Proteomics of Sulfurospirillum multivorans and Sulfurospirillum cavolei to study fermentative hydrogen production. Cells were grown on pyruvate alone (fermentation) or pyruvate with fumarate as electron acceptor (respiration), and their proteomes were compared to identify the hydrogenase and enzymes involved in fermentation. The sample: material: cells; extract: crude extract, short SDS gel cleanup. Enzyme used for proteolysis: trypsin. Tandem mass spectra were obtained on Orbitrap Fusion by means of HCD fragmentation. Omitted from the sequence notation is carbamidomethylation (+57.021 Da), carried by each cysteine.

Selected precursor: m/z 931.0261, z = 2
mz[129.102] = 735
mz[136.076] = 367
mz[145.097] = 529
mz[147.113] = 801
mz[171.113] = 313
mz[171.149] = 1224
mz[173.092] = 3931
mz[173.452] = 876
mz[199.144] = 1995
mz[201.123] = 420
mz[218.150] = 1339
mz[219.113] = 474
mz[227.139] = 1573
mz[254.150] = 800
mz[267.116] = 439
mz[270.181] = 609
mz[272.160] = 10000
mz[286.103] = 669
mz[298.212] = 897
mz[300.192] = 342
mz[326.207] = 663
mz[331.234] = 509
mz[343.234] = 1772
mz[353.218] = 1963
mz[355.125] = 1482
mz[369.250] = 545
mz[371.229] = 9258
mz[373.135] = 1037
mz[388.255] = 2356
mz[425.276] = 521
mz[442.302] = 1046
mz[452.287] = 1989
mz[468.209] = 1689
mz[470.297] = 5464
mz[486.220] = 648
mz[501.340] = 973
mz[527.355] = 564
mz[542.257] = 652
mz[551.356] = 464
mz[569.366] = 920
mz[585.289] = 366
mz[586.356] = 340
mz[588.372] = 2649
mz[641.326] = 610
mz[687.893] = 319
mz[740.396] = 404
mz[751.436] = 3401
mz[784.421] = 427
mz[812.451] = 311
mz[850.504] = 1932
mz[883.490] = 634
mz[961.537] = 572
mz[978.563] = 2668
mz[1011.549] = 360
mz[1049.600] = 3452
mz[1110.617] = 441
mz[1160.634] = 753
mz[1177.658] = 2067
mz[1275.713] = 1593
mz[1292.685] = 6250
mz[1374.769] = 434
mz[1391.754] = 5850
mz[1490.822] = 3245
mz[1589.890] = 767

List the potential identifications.
TAVVVVDQAQVYSLGLAK
Estimated probability: 99%

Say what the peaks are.
147.113	y1
218.150	y2
331.234	y3
388.255	y4
501.340	y5
588.372	y6
751.436	y7
850.504	y8
978.563	y9
1049.600	y10
1177.658	y11
1292.685	y12
1391.754	y13
1490.822	y14
1589.890	y15
173.092	b2
272.160	b3
371.229	b4
470.297	b5
569.366	b6
812.451	b8
883.490	b9
1011.549	b10
1110.617	b11
129.102	y1-H2O
201.123	y2-NH3
961.537	y9-NH3
1160.634	y11-NH3
254.150	b3-H2O
353.218	b4-H2O
452.287	b5-H2O
551.356	b6-H2O
145.097	a2
343.234	a4
442.302	a5
171.113	int(AV)
171.149	int(VV-CO)
199.144	int(VV)
270.181	int(AVV)
298.212	int(VVV)
369.250	int(AVVV)
136.076	immonium Y

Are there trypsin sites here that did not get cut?
None present.

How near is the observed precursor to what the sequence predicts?
The m/z should be 931.0251 in theory, so the error is +1.1 ppm.

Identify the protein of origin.
Branched-chain amino acid ABC transporter substrate-binding protein (CFH80_06190, A0A2D3WGI2, Sulfurospirillum cavolei), residues 158 to 175; the same sequence is also encoded elsewhere (other genes: 1).

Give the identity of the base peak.
You are looking at b3 at m/z 272.160, which corresponds to the first 3 residues (TAV), charge 1+.